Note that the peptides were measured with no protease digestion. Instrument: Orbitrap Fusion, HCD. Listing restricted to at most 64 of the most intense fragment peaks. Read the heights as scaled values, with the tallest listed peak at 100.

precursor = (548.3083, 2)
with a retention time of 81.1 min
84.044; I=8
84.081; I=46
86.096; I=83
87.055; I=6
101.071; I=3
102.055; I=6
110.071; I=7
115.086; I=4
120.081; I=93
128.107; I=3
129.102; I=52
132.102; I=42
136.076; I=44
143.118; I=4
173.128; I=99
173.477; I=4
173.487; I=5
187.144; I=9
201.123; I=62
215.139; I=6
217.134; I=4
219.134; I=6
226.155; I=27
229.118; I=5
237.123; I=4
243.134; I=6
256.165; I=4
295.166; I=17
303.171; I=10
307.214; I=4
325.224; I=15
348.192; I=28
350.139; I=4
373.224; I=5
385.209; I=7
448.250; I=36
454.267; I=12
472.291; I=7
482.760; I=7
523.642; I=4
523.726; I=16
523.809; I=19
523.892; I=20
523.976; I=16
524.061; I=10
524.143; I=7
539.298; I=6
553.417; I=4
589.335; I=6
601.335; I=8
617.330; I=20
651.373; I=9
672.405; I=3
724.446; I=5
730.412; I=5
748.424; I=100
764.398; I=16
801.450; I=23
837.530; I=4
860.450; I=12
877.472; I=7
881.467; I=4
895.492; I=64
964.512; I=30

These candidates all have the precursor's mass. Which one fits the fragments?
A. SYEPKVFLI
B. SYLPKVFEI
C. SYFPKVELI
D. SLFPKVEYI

D, that is, SLFPKVEYI. Matched b and y fragment ions: 3 for A, 5 for B, 3 for C and 12 for D.

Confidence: high
What each peak is: 84.044 Imm-E-H2O | 84.081 Imm-K-NH3 | 86.096 Imm-L/I | 102.055 Imm-E | 120.081 Imm-F | 132.102 y(1) | 136.076 Imm-Y | 173.128 a(2) | 201.123 b(2) | 226.155 PK internal | 229.118 VE internal | 295.166 y(2) | 325.224 PKV internal | 348.192 b(3) | 373.224 FPK internal | 448.250 y(7)²⁺ | 454.267 PKVE internal | 472.291 FPKV internal | 482.760 b(8)²⁺ | 539.298 p-H2O²⁺ | 617.330 PKVEY internal | 651.373 y(5) | 672.405 b(6) | 730.412 y(6)-H2O | 748.424 y(6) | 801.450 b(7) | 895.492 y(7) | 964.512 b(8)